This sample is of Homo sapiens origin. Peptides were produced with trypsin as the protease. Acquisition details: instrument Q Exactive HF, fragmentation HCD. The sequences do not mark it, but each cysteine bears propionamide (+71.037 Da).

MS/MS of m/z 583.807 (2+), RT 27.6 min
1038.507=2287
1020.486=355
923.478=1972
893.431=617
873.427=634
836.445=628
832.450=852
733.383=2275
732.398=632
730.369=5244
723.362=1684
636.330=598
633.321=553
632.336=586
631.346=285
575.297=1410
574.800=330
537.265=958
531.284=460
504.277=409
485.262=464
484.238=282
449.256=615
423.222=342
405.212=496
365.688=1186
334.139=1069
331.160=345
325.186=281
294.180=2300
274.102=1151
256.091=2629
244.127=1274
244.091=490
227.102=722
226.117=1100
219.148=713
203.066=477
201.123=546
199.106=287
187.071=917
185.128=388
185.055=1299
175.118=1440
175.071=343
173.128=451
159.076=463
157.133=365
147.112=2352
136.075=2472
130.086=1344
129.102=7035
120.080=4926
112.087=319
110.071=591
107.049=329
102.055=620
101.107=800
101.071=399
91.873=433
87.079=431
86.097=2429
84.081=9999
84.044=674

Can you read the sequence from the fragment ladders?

The uncharged mass of the precursor at m/z 583.807 (2+) is 1165.599 Da.

The y series is read from the C-terminus and starts from water plus a proton (19.018):
y1 147.112: +128.094 = K
y2 294.180: +147.068 = F
y3 423.222: +129.042 = E
y4 537.265: +114.043 = N
y5 636.330: +99.065 = V
y6 723.362: +87.032 = S
y7 836.445: +113.083 = L/I
y8 923.478: +87.033 = S
y9 1038.507: +115.029 = D
Beyond the last y ion, up to the whole peptide (MH+): 128.10 = K

b fragments, read from the N-terminus, starting with one proton (1.007):
b2 244.127: +243.120 = perhaps D + K, or G + W, or R + S (order unknown)
b3 331.160: +87.033 = S
b 873.427: +542.267 = a gap (residues unknown)
b 1020.486: +147.059 = F
End of the b ladder to MH+ - H2O: 128.11 = K

The assignment is KDSLSVNEFK, and calculation gives its mass as 1165.598 Da. Caveat: nothing in these steps tells L from I.

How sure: confident, 99%
Peak labels: {"imm. K-NH3": 84.081, "y1-H2O": 129.102, "imm. F": 120.080, "imm. L/I": 86.097, "y1": 147.112, "y2": 294.180, "y9": 1038.507, "y8": 923.478, "y6": 723.362, "precursor-NH3++": 575.297, "y1-NH3": 130.086, "b2": 244.127, "b2-H2O": 226.117, "y4": 537.265, "a1": 101.107, "b2-NH3": 227.102, "imm. E-H2O": 84.044, "b8": 873.427, "y7": 836.445, "imm. E": 102.055, "y5": 636.330, "y3-H2O": 405.212, "b9": 1020.486, "b3": 331.160, "y3": 423.222, "precursor-H2O++": 574.800}